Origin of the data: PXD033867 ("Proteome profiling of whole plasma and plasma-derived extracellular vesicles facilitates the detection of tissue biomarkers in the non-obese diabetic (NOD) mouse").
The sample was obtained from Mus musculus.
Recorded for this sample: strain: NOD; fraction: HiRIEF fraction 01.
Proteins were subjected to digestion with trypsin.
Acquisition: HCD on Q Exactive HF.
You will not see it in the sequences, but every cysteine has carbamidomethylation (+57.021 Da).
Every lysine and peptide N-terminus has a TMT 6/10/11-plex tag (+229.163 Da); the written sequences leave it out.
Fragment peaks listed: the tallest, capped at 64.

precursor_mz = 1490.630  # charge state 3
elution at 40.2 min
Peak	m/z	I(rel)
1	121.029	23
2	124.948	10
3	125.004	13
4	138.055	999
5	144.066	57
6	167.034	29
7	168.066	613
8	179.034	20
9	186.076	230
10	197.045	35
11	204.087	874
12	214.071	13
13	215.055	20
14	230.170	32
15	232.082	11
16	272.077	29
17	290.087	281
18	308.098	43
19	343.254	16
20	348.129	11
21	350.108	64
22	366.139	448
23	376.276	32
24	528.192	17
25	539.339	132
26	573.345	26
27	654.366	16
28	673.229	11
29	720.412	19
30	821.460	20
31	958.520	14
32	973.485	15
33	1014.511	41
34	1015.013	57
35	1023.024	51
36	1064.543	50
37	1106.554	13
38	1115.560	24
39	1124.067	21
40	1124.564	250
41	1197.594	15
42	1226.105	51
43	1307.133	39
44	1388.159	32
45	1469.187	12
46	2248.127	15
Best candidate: LTEFTHN[Glycan:HexNAc5Hex4Fuc1NeuGc2]STMDYK via the M+1 peak
Est. probability: 0.90
PTMs: an N-glycan of composition HexNAc5Hex4Fuc1NeuGc2 on N7; Calculated monoisotopic mass: 4467.8809 Da; Intensity explained: 90%; Bond coverage: 9 of 12; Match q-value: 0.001; Protein: Complement factor H (Cfh, P06909); Measured neutral mass: 4468.868 Da (M+1 peak)
Ion assignments:
* 138.055 = oxonium HexNAc fragment
* 144.066 = oxonium HexNAc fragment
* 168.066 = oxonium HexNAc-2H2O
* 186.076 = oxonium HexNAc-H2O
* 204.087 = oxonium HexNAc
* 230.170 = cleaved tag
* 290.087 = oxonium NeuGc-H2O
* 308.098 = oxonium NeuGc
* 343.254 = b1+
* 366.139 = oxonium HexHexNAc
* 376.276 = y1+
* 528.192 = oxonium Hex2HexNAc
* 539.339 = y2+
* 573.345 = b3+
* 654.366 = y3+
* 720.412 = b4+
* 821.460 = b5+
* 958.520 = b6+
* 973.485 = y6+
* 1023.024 = Y0++
* 1124.564 = Y1++
* 1197.594 = Y1+Fuc++
* 1226.105 = Y2++
* 1307.133 = Y3++
* 1388.159 = Y4++
* 1469.187 = Y5++
* 2248.127 = Y1+